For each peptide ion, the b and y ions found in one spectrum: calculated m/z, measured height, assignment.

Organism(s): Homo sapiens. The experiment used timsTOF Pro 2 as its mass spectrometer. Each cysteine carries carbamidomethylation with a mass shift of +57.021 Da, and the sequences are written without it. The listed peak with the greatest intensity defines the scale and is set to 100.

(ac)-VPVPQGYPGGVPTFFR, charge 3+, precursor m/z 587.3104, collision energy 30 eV
440.737   70 [y8(2+)]
570.303   47 [y4]
570.795   67 [y10(2+)]
599.306   51 [y11(2+)]
663.336   72 [y12(2+)]
711.862   100 [y13(2+)]
783.404   83 [b7]
823.446   44 [y7]
880.456   40 [b8]
880.468   61 [y8]

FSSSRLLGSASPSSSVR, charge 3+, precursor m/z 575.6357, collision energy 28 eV
235.108   25 [b2]
316.672   22 [y6(2+)]
360.188   25 [y7(2+)]
424.735   21 [b8(2+)]
439.222   39 [y9(2+)]
448.251   24 [y4]
468.251   5 [b9(2+)]
503.769   12 [b10(2+)]
535.283   45 [y5]
547.285   32 [b11(2+)]
565.273   7 [b5]
632.336   100 [y6]
658.868   9 [y13(2+)]
678.357   16 [b6]
702.384   20 [y14(2+)]
719.368   33 [y7]
745.900   37 [y15(2+)]
789.416   26 [y16(2+)]
790.405   12 [y8]
791.441   15 [b7]
848.462   19 [b8]
877.437   20 [y9]
934.459   18 [y10]
935.495   12 [b9]
1006.532   26 [b10]
1093.564   18 [b11]

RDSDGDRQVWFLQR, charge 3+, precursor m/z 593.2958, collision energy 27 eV
424.742   70 [y6(2+)]
465.705   49 [b8(2+)]
488.772   31 [y7(2+)]
802.344   100 [b7]
802.384   23 [b13(2+)]
848.478   50 [y6]
930.402   27 [b8]
976.536   6 [y7]

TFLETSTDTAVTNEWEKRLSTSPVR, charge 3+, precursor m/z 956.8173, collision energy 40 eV
249.123   71 [b2]
491.250   52 [b4]
522.320   62 [y9(2+)]
592.298   25 [b5]
679.330   42 [b6]
679.881   51 [y11(2+)]
801.423   37 [y13(2+)]
851.947   59 [y14(2+)]
895.404   33 [b8]
937.000   43 [y16(2+)]
996.452   9 [b9]
1045.037   58 [y18(2+)]
1095.561   50 [y19(2+)]
1139.077   100 [y20(2+)]
1189.601   52 [y21(2+)]
1254.122   37 [y22(2+)]
1310.664   43 [y23(2+)]
1347.667   44 [b24(2+)]

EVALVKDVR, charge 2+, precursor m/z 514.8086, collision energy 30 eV
229.118   21 [b2]
274.187   43 [y2]
300.155   17 [b3]
389.214   13 [y3]
413.239   26 [b4]
512.308   16 [b5]
517.309   100 [y4]
616.378   78 [y5]
640.403   25 [b6]
729.462   32 [y6]
755.430   31 [b7]
800.499   100 [y7]
854.498   20 [b8]
899.567   22 [y8]

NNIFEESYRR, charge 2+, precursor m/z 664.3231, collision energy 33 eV
342.177   74 [b3]
581.315   67 [y4]
618.288   15 [b5]
710.358   77 [y5]
839.401   64 [y6]
986.469   100 [y7]
1099.553   58 [y8]
1153.527   51 [b9]

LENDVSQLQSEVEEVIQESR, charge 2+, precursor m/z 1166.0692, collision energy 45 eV
472.204   89 [b4]
571.272   50 [b5]
632.336   31 [y5]
658.304   49 [b6]
860.447   100 [y7]
899.447   39 [b8]
1027.505   75 [b9]
1088.558   22 [y9]

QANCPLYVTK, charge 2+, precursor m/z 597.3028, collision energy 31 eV
248.160   34 [y2]
314.146   26 [b3]
347.229   19 [y3]
474.177   16 [b4]
510.292   29 [y4]
623.376   32 [y5]
684.313   3 [b6]
720.429   100 [y6]
847.377   15 [b7]
880.460   27 [y7]
946.445   15 [b8]
994.503   43 [y8]
1047.493   16 [b9]
1065.540   21 [y9]

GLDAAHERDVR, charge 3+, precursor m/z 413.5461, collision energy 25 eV
274.187   18 [y2]
286.140   9 [b3]
357.177   11 [b4]
389.214   5 [y3]
406.212   14 [y6(2+)]
441.731   17 [y7(2+)]
477.249   21 [y8(2+)]
534.763   100 [y9(2+)]
545.315   8 [y4]
591.305   6 [y10(2+)]
811.417   7 [y6]

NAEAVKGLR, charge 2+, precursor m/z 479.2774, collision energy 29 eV
315.130   93 [b3]
345.224   49 [y3]
386.167   65 [b4]
473.319   64 [y4]
485.235   25 [b5]
572.388   42 [y5]
613.330   45 [b6]
643.425   100 [y6]
772.468   72 [y7]
783.436   39 [b8]
843.505   35 [y8]

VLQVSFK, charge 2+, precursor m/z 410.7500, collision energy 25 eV
213.160   8 [b2]
294.181   11 [y2]
341.218   5 [b3]
381.213   18 [y3]
480.282   27 [y4]
608.340   100 [y5]
721.424   43 [y6]

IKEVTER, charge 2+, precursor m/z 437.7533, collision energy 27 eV
242.186   5 [b2]
304.162   9 [y2]
371.229   12 [b3]
405.209   4 [y3]
470.297   4 [b4]
504.278   22 [y4]
633.320   100 [y5]
700.388   6 [b6]
761.415   40 [y6]